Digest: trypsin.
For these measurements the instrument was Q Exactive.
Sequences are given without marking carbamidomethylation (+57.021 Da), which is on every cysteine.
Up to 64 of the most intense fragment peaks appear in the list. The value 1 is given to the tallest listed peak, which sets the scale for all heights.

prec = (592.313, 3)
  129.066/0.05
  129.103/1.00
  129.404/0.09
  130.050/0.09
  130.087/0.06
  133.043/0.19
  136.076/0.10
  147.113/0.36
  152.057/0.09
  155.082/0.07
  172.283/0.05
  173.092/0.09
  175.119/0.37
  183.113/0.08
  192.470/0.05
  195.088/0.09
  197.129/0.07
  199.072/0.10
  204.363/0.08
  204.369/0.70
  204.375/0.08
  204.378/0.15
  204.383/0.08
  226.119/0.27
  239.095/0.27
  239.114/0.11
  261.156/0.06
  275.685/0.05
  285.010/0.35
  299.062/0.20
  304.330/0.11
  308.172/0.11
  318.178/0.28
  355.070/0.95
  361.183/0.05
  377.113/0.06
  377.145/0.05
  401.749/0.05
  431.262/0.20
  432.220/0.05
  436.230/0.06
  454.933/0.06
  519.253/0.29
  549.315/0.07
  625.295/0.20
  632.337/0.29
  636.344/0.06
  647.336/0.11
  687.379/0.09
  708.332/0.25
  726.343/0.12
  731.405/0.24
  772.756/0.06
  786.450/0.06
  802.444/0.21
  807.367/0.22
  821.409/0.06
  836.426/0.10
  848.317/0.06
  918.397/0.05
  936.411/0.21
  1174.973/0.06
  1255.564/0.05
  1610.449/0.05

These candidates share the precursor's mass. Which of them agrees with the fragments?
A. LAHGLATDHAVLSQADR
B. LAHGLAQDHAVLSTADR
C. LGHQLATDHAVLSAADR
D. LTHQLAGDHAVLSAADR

Option C. For the b and y ions, the match counts are 2 for A, 2 for B, 11 for C and 8 for D.

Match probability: 99%
Ion assignments: y(1)+ = 175.119, b(3)+ = 308.172, y(3)+ = 361.183, y(4)+ = 432.220, b(4)+ = 436.230, y(5)+ = 519.253, b(5)+ = 549.315, y(6)+ = 632.337, y(7)+ = 731.405, y(8)+ = 802.444, b(8)+ = 836.426
Probable co-eluting peptide: HTVATDTLECSEIGNK (3+), giving y(1)+ = 147.113, b(2)+ = 239.114, y(2)+ = 261.156, y(3)+ = 318.178, y(4)+ = 431.262, b(6)+ = 625.295, y(6)+ = 647.336, b(7)+ = 726.343, y(7)+ = 807.367, y(8)+ = 936.411